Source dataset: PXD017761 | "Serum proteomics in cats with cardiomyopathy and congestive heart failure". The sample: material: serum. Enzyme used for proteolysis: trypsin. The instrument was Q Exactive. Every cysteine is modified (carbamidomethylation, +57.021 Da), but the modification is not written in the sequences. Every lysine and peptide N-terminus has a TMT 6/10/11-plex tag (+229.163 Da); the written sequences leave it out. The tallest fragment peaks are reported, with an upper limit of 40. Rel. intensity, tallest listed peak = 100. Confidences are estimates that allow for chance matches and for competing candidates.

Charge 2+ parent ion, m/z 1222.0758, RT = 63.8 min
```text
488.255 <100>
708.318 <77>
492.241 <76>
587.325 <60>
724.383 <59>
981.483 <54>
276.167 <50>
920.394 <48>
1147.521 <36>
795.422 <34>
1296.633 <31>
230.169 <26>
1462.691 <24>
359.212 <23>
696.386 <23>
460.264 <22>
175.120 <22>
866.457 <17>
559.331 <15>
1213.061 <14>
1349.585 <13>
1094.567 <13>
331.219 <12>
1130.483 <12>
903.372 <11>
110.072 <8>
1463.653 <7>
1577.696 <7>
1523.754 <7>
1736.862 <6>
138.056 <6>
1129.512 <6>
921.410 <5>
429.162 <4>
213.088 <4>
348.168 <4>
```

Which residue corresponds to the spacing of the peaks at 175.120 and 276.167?
The two peaks differ by 101.047; this matches threonine (T), residue mass 101.048.

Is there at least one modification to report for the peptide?
Nope.

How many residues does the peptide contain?
Length: 20 residues.

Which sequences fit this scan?
EEVHAADLSDQVPDTDSETR [0.99]

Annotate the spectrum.
y1 at 175.120 | y2 at 276.167 | y4 at 492.241 | y6 at 708.318 | y8 at 920.394 | y10 at 1147.521 | y12 at 1349.585 | y14 at 1577.696 | b1 at 359.212 | b2 at 488.255 | b3 at 587.325 | b4 at 724.383 | b5 at 795.422 | b6 at 866.457 | b7 at 981.483 | b8 at 1094.567 | b10 at 1296.633 | b12 at 1523.754 | y8-NH3 at 903.372 | y10-H2O at 1129.512 | a1 at 331.219 | a2 at 460.264 | a3 at 559.331 | a4 at 696.386 | prec-H2O++ at 1213.061 | PD internal at 213.088 | PDTD internal at 429.162 | imm H at 110.072 | whole tag at 230.169

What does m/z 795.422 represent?
The peak at m/z 795.422 is the ion b5, which here means the first 5 residues (EEVHA), charge 1+.

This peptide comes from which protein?
Complement C3 (C3, A0ABI8ASK7), residues 961 to 980.

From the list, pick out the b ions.
b1, b2, b3, b4, b5, b6, b7, b8, b10 and b12.